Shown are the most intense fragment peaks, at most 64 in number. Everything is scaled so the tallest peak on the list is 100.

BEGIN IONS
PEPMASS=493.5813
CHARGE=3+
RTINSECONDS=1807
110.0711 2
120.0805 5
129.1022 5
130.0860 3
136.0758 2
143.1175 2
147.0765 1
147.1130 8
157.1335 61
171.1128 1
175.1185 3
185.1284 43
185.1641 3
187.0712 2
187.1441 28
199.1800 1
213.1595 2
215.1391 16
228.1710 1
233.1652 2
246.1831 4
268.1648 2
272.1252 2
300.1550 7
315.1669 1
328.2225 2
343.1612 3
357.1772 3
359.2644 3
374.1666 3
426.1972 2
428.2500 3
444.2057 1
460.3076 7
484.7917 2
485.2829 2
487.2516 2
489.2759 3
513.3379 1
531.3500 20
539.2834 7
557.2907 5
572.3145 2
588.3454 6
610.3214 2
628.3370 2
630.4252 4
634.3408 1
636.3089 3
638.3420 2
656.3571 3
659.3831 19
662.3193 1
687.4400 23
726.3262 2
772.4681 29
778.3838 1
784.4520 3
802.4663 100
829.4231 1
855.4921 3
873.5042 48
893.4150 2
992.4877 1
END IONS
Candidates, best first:
1) SSQAIVDAAM[+15.9949]NSLR 90%
Molecular formula: C59H103N19O23S; Calculated monoisotopic mass: 1477.7195 Da; Neutral mass: 1477.722 Da
What each peak is: y1 at 175.1185, y5 at 636.3089, y4 at 489.2759, b4 at 374.1666, b5 at 487.2516, y8 at 893.4150, y5-64 at 572.3145, y7 at 778.3838, a2 at 147.0765, y9 at 992.4877
Probably mixed in: LADGVATLVK (2+, m/z 493.80): y1 at 147.1130, b2 at 185.1284, y2 at 246.1831, b3 at 300.1550, b4 at 357.1772, y3 at 359.2644, y5 at 531.3500, y7 at 687.4400, y8 at 802.4663, y9 at 873.5042

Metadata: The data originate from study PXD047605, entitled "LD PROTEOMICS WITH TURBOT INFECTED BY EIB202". Material from Scophthalmus maximus was analysed. Recorded for this sample: material: liver lipid droplets; time: 48 hours post-injection; treatment: PBS injection (control). Proteins were proteolysed with trypsin. Note that the data were acquired on Q Exactive HF with HCD fragmentation.